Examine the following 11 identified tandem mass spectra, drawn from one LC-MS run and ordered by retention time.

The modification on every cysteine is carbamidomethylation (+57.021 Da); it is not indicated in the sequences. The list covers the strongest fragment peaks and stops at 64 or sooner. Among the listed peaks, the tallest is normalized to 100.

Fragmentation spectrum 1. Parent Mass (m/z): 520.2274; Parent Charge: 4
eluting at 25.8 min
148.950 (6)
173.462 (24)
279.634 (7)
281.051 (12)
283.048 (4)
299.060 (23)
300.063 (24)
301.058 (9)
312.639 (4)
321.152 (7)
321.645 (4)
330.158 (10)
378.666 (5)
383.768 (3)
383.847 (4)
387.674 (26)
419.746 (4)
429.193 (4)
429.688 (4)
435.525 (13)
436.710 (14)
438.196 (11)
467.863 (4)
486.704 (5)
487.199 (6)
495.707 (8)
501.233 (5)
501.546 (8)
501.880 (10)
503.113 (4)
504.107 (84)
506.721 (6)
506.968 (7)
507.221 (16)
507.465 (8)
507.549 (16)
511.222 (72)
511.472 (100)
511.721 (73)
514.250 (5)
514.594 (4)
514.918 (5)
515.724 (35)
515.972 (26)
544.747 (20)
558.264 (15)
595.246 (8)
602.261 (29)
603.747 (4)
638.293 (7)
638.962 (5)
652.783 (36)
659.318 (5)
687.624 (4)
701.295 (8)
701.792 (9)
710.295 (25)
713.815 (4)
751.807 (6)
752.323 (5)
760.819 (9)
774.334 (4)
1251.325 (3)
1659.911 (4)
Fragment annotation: 436.710 = y8++ | 501.233 = y9++ +E | 544.747 = y10++ +S | 602.261 = y11++ +D | 652.783 = y12++ +T | 435.525 = y12+++ | 710.295 = y13++ +D | 760.819 = y14++ +T | 507.549 = y14+++ | 558.264 = b5 | 279.634 = b5++ | 659.318 = b6 +T | 330.158 = b6++ | 774.334 = b7 +D | 387.674 = b7++ | 438.196 = b8++ +T | 495.707 = b9++ +D | 603.747 = b11++ +SE | 701.295 = y13-H2O++ | 701.792 = y13-NH3++ | 751.807 = y14-H2O++ | 321.152 = b6-H2O++ | 321.645 = b6-NH3++ | 378.666 = b7-H2O++ | 429.193 = b8-H2O++ | 429.688 = b8-NH3++ | 486.704 = b9-H2O++ | 487.199 = b9-NH3++ | 515.724 = parent-H2O++++ | 515.972 = parent-NH3++++
Putative peptide: QRGSETDTDSEVHESASDK (90%)
Modified residues: none; Theoretical neutral mass: 2076.8832 Da; Backbone bonds with an ion: 7 of 18; From protein: Protein PRRC2C (Prrc2c, Q3TLH4); Protein positions: 1233-1251; Species: Mus musculus

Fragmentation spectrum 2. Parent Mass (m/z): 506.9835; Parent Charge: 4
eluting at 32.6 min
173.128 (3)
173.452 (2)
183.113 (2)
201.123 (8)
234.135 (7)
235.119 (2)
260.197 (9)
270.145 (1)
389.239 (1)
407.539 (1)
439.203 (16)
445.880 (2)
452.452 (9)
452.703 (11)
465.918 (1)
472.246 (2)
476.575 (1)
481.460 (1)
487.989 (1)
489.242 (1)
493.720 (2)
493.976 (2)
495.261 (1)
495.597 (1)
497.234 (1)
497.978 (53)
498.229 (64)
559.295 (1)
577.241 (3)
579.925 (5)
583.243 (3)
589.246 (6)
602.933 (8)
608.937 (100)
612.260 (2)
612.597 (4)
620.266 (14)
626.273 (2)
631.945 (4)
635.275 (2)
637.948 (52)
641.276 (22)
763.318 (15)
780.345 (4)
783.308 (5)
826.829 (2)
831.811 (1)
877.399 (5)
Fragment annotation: 260.197 = y2 +IK | 389.239 = y3 +E | 407.539 = y10+++ | 445.880 = y11+++ +D | 579.925 = y15+++ | 608.937 = y16+++ +S | 637.948 = y17+++ +S | 201.123 = b2 +LS | 589.246 = b16+++ | 183.113 = b2-H2O | 270.145 = b3-H2O | 173.128 = a2
Putative peptide: LSSGSEEDKKEEDSDEIK (90%)
Modified residues: none; Theoretical neutral mass: 2023.9070 Da; Backbone bonds with an ion: 7 of 17; From protein: Cysteine and histidine-rich domain-containing protein 1 (Chordc1, Q9D1P4); Protein positions: 135-152; Species: Mus musculus

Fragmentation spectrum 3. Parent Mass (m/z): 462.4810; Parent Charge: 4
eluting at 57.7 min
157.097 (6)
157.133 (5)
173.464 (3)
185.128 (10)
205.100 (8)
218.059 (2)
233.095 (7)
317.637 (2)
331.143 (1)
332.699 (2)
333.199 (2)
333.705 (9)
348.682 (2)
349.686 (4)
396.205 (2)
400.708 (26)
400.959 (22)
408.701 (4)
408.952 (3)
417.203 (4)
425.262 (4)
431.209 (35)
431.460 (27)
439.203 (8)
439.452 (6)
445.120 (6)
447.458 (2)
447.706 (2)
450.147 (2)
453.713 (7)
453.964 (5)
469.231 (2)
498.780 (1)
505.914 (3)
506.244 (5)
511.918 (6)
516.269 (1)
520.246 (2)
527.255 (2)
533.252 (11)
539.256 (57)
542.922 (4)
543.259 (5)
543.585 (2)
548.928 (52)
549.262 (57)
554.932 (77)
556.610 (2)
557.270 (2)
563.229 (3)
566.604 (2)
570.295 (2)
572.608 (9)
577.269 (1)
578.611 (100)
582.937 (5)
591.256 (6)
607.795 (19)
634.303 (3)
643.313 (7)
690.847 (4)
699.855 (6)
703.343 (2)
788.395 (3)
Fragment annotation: 425.262 = y3 +HLR | 333.705 = y5++ +LQ | 570.295 = y9++ | 703.343 = y11++ +EH | 511.918 = y12+++ +Q | 554.932 = y13+++ +E | 578.611 = y14+++ +A | 185.128 = b2 +IA | 591.256 = b10++ | 157.133 = a2
Putative peptide: IAEQEHTQEDLQHLR (99%)
Modified residues: none; Theoretical neutral mass: 1845.8969 Da; Backbone bonds with an ion: 7 of 14; From protein: Microtubule-actin cross-linking factor 1, isoforms 1/2/3/4 (Macf1, Q9QXZ0); Protein positions: 1091-1105; Species: Mus musculus

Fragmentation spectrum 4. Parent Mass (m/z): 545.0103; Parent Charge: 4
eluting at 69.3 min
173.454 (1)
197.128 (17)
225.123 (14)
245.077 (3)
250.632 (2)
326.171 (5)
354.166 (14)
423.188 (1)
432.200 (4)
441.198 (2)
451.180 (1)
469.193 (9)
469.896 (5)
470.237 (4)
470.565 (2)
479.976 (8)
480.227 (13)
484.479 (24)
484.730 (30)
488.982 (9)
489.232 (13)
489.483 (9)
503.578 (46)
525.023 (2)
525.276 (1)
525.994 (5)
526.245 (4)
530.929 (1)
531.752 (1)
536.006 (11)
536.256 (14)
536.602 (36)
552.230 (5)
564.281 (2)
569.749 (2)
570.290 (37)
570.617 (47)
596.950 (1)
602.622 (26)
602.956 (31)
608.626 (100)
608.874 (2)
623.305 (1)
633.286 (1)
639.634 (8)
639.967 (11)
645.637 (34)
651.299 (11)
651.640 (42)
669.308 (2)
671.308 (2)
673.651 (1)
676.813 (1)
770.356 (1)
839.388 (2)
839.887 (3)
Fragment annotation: 250.632 = y4++ | 441.198 = y7++ +HED | 569.749 = y9++ +QE | 432.200 = y10+++ +R | 469.896 = y11+++ +L | 503.578 = y12+++ +T | 536.602 = y13+++ +V | 608.626 = y15+++ +DT | 651.640 = y16+++ +E | 488.982 = y16++++ | 225.123 = b2 +[Gln->pyro-Glu]-QL | 354.166 = b3 +E | 469.193 = b4 +D | 669.308 = b6 +TV | 770.356 = b7 +T | 839.388 = b14++ | 451.180 = b4-H2O | 552.230 = b5-H2O | 651.299 = b6-H2O | 197.128 = a2 | 326.171 = a3 | 245.077 = int(ED) | 489.232 = y16++++ iso1 | 489.483 = y16++++ iso2 | 839.887 = b14++ iso1
Putative peptide: [Gln->pyro-Glu]-QLEDTVTLRQEHEDSTHR (99%)
Modified residues: cyclisation to pyroglutamate on the N-terminus; Theoretical neutral mass: 2176.0145 Da; Backbone bonds with an ion: 10 of 17; From protein: Serine/threonine-protein kinase MRCK beta (Cdc42bpb, Q7TT50); Protein positions: 510-527; Species: Mus musculus

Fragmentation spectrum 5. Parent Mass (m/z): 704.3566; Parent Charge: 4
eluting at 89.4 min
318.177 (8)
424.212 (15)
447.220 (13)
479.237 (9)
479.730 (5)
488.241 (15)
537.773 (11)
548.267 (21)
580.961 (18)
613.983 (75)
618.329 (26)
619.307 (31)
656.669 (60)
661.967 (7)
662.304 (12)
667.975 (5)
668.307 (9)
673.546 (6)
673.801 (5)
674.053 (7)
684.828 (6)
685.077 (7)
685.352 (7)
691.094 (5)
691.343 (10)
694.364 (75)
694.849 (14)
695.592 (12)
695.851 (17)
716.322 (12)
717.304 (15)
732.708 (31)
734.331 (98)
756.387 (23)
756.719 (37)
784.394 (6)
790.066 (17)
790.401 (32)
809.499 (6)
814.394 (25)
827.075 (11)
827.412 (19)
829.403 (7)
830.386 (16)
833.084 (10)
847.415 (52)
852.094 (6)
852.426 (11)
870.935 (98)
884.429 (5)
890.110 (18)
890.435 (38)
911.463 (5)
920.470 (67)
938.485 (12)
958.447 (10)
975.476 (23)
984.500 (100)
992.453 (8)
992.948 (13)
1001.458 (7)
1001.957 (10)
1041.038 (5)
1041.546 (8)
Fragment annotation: 318.177 = y3 +GNK | 447.220 = y4 +E | 548.267 = y5 +T | 619.307 = y6 +A | 734.331 = y7 +D | 847.415 = y8 +I | 424.212 = y8++ | 975.476 = y9 +Q | 488.241 = y9++ | 537.773 = y10++ +V | 814.394 = b15++ | 870.935 = b16++ +L | 580.961 = b16+++ | 920.470 = b17++ +V | 613.983 = b17+++ | 984.500 = b18++ +Q | 656.669 = b18+++ | 1041.038 = b19++ +I | 694.364 = b19+++ | 732.708 = b20+++ +D | 756.387 = b21+++ +A | 790.066 = b22+++ +T | 833.084 = b23+++ +E | 852.094 = b24+++ +G | 890.110 = b25+++ +N | 716.322 = y7-H2O | 717.304 = y7-NH3 | 829.403 = y8-H2O | 830.386 = y8-NH3 | 958.447 = y9-NH3 | 479.237 = y9-H2O++ | 479.730 = y9-NH3++ | 911.463 = b17-H2O++ | 756.719 = b21+++ iso1 | 790.401 = b22+++ iso1 | 852.426 = b24+++ iso1 | 1041.546 = b19++ iso1
Putative peptide: LYNVRNPSASHSDSVLVQIDATEGNK (90%)
Modified residues: none; Theoretical neutral mass: 2813.3944 Da; Backbone bonds with an ion: 11 of 25; From protein: Intermembrane lipid transfer protein VPS13C (Vps13c, Q8BX70); Protein positions: 2507-2532; Species: Mus musculus

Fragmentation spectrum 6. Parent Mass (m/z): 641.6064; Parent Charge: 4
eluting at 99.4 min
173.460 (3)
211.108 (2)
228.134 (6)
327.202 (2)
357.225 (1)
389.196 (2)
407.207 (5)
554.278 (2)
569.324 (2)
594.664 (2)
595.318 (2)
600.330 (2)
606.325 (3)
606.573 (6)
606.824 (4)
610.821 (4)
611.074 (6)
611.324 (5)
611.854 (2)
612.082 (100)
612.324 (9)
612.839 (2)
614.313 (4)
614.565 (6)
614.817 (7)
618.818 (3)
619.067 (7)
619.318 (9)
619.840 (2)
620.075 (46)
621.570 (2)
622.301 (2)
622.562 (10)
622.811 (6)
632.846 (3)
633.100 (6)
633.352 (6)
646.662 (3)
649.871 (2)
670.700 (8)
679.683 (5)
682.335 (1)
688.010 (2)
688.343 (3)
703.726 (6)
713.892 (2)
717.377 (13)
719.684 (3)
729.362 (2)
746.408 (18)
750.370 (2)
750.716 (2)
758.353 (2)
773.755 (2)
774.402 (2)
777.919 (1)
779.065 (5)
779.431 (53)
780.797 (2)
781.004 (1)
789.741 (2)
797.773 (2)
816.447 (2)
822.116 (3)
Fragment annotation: 600.330 = y10++ | 649.871 = y11++ +V | 713.892 = y12++ +Q | 777.919 = y13++ +Q | 594.664 = y15+++ +RA | 670.700 = y17+++ +VE | 703.726 = y18+++ +V | 746.408 = y19+++ +Q | 779.431 = y20+++ +V | 822.116 = y21+++ +Q | 228.134 = b2 +VQ | 327.202 = b3 +V | 569.324 = b10++ | 633.352 = b11++ +Q | 211.108 = b2-NH3
Putative peptide: VQVQVVERAQQVAVQEQEIARR (90%)
Modified residues: none; Theoretical neutral mass: 2562.3990 Da; Backbone bonds with an ion: 10 of 21; From protein: Flotillin-1 (Flot1, O08917); Protein positions: 254-275; Species: Mus musculus

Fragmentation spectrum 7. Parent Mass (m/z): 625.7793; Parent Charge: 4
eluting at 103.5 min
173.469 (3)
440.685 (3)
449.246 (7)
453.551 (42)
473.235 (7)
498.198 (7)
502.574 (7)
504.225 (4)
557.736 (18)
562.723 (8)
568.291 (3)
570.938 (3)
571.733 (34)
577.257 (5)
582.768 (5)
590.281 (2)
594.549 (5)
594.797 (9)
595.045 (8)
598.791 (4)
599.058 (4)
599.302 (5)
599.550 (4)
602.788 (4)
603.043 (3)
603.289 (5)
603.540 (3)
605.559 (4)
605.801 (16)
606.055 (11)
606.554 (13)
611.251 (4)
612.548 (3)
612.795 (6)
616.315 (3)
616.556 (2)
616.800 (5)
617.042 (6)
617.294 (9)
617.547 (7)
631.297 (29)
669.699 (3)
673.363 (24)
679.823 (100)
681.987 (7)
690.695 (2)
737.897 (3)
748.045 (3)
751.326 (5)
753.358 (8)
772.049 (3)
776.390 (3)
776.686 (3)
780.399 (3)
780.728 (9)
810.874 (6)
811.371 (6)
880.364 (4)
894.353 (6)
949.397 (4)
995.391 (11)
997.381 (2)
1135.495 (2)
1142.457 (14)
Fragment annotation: 582.768 = y9++ | 631.297 = y10++ +P | 679.823 = y11++ +P | 453.551 = y11+++ | 753.358 = y12++ +F | 502.574 = y12+++ | 810.874 = y13++ +D | 751.326 = b6 | 880.364 = b7 +E | 440.685 = b7++ | 995.391 = b8 +D | 498.198 = b8++ | 1142.457 = b9 +F | 571.733 = b9++ | 562.723 = b9-H2O++ | 611.251 = b10-H2O++ | 811.371 = y13++ iso1
Putative peptide: FTFHSMEDFPPPDEYKPCQK (90%)
Modified residues: only the fixed ones; Theoretical neutral mass: 2499.0875 Da; Backbone bonds with an ion: 6 of 19; From protein: WAS/WASL-interacting protein family member 3 (Wipf3, P0C7L0); Protein positions: 423-442; Species: Mus musculus

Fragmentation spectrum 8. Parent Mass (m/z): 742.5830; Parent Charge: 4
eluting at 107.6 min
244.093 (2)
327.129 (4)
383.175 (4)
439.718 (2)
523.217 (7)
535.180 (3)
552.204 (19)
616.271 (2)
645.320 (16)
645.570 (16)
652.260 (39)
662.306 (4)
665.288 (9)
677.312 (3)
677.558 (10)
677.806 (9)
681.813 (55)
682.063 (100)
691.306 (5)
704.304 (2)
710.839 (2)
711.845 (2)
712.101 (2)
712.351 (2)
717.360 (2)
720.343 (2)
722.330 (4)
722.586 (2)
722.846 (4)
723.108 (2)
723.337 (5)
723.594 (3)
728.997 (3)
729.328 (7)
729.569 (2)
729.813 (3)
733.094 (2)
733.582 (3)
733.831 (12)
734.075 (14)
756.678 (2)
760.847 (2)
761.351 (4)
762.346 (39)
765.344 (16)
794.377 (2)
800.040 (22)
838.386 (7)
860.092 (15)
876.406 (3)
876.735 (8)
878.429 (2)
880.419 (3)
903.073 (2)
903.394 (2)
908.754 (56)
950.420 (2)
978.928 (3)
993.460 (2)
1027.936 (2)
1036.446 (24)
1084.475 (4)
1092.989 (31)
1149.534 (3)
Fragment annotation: 523.217 = y4 | 652.260 = y5 +E | 765.344 = y6 +L | 383.175 = y6++ | 878.429 = y7 +L | 439.718 = y7++ | 993.460 = y8 +D | 662.306 = y18+++ | 762.346 = y21+++ +GGW | 800.040 = y22+++ +L | 838.386 = y23+++ +D | 876.406 = y24+++ +N | 908.754 = y25+++ +P | 681.813 = y25++++ | 244.093 = b2 +EN | 552.204 = b5-H2O | 665.288 = b6-H2O | 1036.446 = b10-H2O | 978.928 = b19-H2O++ | 1092.989 = b21-H2O++ | 1149.534 = b22-H2O++ | 327.129 = int(PND) | 682.063 = y25++++ iso1 | 876.735 = y24+++ iso1
Putative peptide: ENPNDLGGWAAHGDRESPADLLEM[Oxidation]NDK (90%)
Modified residues: oxidation on M24; Theoretical neutral mass: 2966.3101 Da; Backbone bonds with an ion: 11 of 26; From protein: Reticulon-3 (Rtn3, Q9ES97); Protein positions: 254-280; Species: Mus musculus

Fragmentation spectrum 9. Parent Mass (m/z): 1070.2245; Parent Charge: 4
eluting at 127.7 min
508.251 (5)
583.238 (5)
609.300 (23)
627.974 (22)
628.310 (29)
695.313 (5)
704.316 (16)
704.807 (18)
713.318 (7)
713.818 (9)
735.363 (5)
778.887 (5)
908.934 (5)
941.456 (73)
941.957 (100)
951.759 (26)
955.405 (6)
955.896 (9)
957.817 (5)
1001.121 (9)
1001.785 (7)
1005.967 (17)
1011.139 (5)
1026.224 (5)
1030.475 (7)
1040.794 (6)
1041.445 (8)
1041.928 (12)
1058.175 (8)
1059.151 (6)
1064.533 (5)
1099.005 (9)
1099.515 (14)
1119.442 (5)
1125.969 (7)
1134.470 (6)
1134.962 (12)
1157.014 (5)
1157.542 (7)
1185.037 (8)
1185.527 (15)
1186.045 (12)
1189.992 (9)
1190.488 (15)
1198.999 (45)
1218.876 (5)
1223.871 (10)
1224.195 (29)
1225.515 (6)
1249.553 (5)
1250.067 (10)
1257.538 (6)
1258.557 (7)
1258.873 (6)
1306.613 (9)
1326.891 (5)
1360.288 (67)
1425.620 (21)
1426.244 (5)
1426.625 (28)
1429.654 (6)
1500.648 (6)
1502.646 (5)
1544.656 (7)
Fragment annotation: 735.363 = y13++ | 778.887 = y14++ +S | 941.456 = y17++ +PPM | 627.974 = y17+++ | 1005.967 = y18++ +E | 1099.005 = y19++ +W | 1185.037 = y21++ +GD | 1249.553 = y22++ +E | 951.759 = y25+++ +PEE | 1500.648 = y26++ +F | 1223.871 = y33+++ | 508.251 = b4 | 609.300 = b5 +T | 1425.620 = b13 | 713.318 = b13++ | 955.405 = b17++ | 1041.445 = b19++ +GD | 1134.470 = b20++ +W | 1198.999 = b21++ +E | 1257.538 = b35+++ | 704.316 = b13-H2O++ | 704.807 = b13-NH3++ | 1125.969 = b20-NH3++ | 1189.992 = b21-H2O++ | 1190.488 = b21-NH3++ | 1426.625 = parent+++ | 583.238 = int(PGPSDE) | 628.310 = y17+++ iso1 | 713.818 = b13++ iso1 | 941.957 = y17++ iso1 | 1099.515 = y19++ iso1 | 1134.962 = b20++ iso1 | 1224.195 = y33+++ iso1
Putative peptide: RTSYTPGPSDESFPEEEGDWEPPMSPAPGPAREEGFWR (90%)
Modified residues: none; Theoretical neutral mass: 4276.8709 Da; Backbone bonds with an ion: 12 of 37; From protein: Glutamate receptor interacting protein 2 (Grip2, G3XA20); Protein positions: 834-871; Species: Mus musculus

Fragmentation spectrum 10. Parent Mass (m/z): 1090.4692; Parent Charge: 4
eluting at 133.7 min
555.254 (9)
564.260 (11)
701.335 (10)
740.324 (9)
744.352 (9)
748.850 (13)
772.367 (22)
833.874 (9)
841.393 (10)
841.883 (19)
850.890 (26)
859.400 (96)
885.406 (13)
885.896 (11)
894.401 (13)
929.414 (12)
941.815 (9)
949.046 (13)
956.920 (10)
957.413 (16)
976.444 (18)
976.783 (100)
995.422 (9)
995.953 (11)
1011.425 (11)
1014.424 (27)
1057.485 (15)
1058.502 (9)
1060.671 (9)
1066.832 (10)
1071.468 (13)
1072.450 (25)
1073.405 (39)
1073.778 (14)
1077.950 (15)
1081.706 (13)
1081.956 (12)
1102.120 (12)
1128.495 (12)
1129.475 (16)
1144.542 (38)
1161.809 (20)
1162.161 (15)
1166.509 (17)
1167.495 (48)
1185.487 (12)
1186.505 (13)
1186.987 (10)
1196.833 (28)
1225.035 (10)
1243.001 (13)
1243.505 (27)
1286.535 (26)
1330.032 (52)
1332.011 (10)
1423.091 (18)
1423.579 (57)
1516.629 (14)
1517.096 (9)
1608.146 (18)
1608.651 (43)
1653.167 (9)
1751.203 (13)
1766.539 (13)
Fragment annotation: 956.920 = y17++ | 1014.424 = y18++ +D | 1185.487 = y21++ +DNL | 1243.001 = y22++ +D | 1286.535 = y23++ +S | 1330.032 = y24++ +S | 1423.091 = y25++ +W | 949.046 = y25+++ | 1608.146 = y28++ +PSW | 1072.450 = y28+++ | 1167.495 = y31+++ +PTS | 701.335 = b7 | 772.367 = b8 +A | 859.400 = b9 +S | 1057.485 = b11 +PT | 1144.542 = b12 +S | 850.890 = b16++ | 894.401 = b17++ +S | 995.422 = b19++ +SD | 1166.509 = b22++ +DNL | 841.393 = b9-H2O | 564.260 = b12-NH3++ | 748.850 = b15-H2O++ | 841.883 = b16-H2O++ | 885.406 = b17-H2O++ | 885.896 = b17-NH3++ | 929.414 = b18-NH3++ | 1653.167 = b30-H2O++ | 1243.505 = y22++ iso1 | 1608.651 = y28++ iso1
Putative peptide: ARSNASNASPTSPSWWSSDDNLDGDMCLYHTPSGVMTMGR (90%)
Modified residues: only the fixed ones; Theoretical neutral mass: 4357.8521 Da; Backbone bonds with an ion: 12 of 39; From protein: Disks large-associated protein 1 (Dlgap1, Q9D415); Protein positions: 193-232; Species: Mus musculus

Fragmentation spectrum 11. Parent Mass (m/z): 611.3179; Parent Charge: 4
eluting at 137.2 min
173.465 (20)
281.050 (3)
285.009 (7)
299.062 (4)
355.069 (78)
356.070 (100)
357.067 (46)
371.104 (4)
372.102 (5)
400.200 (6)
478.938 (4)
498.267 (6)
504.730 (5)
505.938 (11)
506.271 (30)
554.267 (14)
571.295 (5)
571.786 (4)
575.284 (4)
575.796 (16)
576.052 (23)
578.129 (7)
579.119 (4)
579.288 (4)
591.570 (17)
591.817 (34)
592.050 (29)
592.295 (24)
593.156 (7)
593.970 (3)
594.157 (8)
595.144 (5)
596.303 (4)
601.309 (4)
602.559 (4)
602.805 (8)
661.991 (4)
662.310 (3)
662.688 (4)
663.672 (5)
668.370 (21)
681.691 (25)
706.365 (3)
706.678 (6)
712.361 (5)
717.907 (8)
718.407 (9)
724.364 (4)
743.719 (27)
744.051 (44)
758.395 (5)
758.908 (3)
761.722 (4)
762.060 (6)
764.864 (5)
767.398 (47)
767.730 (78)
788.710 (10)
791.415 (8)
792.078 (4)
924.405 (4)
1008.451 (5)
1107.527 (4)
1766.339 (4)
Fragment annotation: 498.267 = y9++ | 668.370 = y12++ +LNL | 717.907 = y13++ +V | 478.938 = y13+++ | 662.688 = y18+++ | 681.691 = y19+++ +G | 743.719 = y20+++ +W | 767.398 = y21+++ +A | 575.796 = y21++++ | 400.200 = b4 | 1008.451 = b10 | 504.730 = b10++ | 1107.527 = b11 +V | 554.267 = b11++ | 724.364 = b14++ +LNL | 576.052 = y21++++ iso1 | 718.407 = y13++ iso1 | 744.051 = y20+++ iso1 | 767.730 = y21+++ iso1
Putative peptide: AAAWGGHEDIVLNLLQHGAEVNK (90%)
Modified residues: none; Theoretical neutral mass: 2441.2452 Da; Backbone bonds with an ion: 7 of 22; From protein: Ankyrin repeat domain 50 (Ankrd50, F7BE84); Protein positions: 613-635; Species: Mus musculus

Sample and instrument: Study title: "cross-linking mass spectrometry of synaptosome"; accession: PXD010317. Sample source (organism): Mus musculus. Cross-linking mass spectrometry with the MS-cleavable cross-linker DSSO was used to map protein-protein interactions and complex architecture in synaptosome and microsome fractions from mouse hippocampus and cerebellum. Each preparation was fractionated by strong cation exchange and the later, higher-charged fractions were analysed by LC-MS. Recorded for this sample: run type: fraction series; strain: C57BL/6; material: hippocampus; extract: synaptosome fraction; treatment: DSSO cross-linking; fraction: SCX fraction 17. Enzymatic digestion was performed using trypsin. Instrument used: LTQ Orbitrap Elite. Fragmentation used: CID.